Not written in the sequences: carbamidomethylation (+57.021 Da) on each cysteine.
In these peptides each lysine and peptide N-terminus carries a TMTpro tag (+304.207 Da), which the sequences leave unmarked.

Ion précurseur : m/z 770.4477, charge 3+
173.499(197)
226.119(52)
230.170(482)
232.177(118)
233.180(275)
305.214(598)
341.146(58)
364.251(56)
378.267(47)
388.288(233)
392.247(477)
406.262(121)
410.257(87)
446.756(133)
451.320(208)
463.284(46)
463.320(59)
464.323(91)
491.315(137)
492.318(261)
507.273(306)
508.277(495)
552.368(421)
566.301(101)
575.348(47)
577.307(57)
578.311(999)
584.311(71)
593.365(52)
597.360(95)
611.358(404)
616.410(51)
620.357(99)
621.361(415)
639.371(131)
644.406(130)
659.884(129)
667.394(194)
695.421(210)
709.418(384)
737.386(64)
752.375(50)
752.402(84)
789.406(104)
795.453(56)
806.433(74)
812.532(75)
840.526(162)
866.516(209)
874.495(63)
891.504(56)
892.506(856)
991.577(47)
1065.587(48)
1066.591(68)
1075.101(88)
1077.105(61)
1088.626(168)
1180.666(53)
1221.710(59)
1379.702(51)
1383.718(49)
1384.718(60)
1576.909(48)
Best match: TGDPNKPVPQDTK - 99%
Modifications: only the fixed ones
Mass error: +0.2 ppm
Share of listed intensity explained: 51%
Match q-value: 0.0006
Protein match: Neuroligin-3 (Nlgn3, Q62889)
Taxon: Rattus norvegicus
Measured neutral mass: 2308.321 Da
Order not shown by the fragments: P4-N5
Explained peaks: 226.119 -> int(PQ); 305.214 -> whole tag; 341.146 -> int(PQD); 378.267 -> a1; 406.262 -> b1; 446.756 -> y5^2; 451.320 -> y1; 463.284 -> b2; 552.368 -> y2; 578.311 -> b3; 611.358 -> b6^2; 644.406 -> int(PNK); 659.884 -> b7^2; 667.394 -> y3; 709.418 -> b8^2; 789.406 -> b5; 795.453 -> y4; 840.526 -> int(PNKPV); 866.516 -> y10^2; 874.495 -> y5-18; 892.506 -> y5; 991.577 -> y6; 1088.626 -> y7; 1221.710 -> b6

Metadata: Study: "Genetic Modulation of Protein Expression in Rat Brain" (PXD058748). The sample was taken from Rattus norvegicus. Recorded for this sample: material: whole brain. Protease for the digest: trypsin. MS/MS on Orbitrap Fusion, fragmentation by HCD.